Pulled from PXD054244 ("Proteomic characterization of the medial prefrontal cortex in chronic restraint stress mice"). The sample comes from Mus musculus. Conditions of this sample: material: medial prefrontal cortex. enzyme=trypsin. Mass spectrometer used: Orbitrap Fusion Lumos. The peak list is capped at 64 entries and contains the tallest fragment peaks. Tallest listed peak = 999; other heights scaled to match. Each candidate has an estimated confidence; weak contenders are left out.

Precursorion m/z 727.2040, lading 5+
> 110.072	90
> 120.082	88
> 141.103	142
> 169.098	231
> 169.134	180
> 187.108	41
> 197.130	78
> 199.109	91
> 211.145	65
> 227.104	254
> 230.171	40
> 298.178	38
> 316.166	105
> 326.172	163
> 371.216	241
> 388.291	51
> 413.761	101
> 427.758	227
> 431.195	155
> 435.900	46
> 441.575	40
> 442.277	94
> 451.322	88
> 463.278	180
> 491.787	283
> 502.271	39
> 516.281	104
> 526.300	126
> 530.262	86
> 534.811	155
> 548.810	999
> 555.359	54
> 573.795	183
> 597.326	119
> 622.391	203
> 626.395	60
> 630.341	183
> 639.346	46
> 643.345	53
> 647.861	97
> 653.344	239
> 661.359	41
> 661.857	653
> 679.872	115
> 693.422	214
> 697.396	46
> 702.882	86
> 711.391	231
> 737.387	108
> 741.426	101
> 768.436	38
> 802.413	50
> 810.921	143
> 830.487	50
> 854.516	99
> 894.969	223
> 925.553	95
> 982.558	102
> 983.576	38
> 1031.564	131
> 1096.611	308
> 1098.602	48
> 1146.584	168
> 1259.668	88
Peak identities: y1 = 451.322 | b1 = 442.277 | b2 = 555.359 | b4 = 741.426 | b4^2 = 371.216 | b5 = 854.516 | b5^2 = 427.758 | immonium H = 110.072
Top hit: [+304.2071]-HLEGLSEEAIMELNLPTGIPIVYELDK[+304.2071]
Estimated probability: 60%
Probably co-isolated: [+304.2071]-HIAQLAGNSDLILPVPAFNVINGGSHAGNK[+304.2071] (5+), giving y3 = 622.391 | b3 = 626.395 | y4 = 693.422 | y5 = 830.487 | y8 = 1031.564